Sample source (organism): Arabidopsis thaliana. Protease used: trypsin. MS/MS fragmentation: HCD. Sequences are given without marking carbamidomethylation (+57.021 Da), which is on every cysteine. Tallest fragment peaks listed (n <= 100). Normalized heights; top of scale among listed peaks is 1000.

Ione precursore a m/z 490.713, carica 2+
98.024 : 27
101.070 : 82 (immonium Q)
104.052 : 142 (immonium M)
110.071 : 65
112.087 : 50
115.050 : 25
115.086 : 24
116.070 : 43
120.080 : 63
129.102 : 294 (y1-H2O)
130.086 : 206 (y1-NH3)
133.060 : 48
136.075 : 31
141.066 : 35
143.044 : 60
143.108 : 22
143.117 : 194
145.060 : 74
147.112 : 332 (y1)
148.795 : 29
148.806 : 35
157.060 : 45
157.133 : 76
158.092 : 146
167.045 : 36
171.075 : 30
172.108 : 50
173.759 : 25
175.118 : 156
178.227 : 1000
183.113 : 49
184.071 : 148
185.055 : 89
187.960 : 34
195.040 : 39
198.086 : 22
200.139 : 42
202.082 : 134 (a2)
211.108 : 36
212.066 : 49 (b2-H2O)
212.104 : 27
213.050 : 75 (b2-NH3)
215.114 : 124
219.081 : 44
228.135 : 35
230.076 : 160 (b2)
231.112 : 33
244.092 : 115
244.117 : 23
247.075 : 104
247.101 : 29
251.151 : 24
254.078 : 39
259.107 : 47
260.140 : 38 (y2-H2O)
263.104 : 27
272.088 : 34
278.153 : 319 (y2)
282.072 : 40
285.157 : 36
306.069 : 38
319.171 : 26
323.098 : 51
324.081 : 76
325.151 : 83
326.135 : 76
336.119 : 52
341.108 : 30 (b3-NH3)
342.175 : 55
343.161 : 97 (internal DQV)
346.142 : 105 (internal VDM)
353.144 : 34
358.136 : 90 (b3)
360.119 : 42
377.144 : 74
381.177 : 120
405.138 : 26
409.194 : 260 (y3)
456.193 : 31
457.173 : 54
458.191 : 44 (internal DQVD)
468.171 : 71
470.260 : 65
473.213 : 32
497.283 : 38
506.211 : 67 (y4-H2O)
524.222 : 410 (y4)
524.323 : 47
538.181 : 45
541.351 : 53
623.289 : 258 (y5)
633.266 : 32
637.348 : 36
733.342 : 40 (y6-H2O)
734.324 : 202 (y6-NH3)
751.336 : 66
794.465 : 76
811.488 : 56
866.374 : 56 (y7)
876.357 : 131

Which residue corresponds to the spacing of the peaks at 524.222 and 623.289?
Peak-to-peak difference 99.067; matches valine (V), residue mass 99.068.

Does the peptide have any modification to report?
No reportable modification.

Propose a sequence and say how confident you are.
NDQVDMMK (prob. 99%)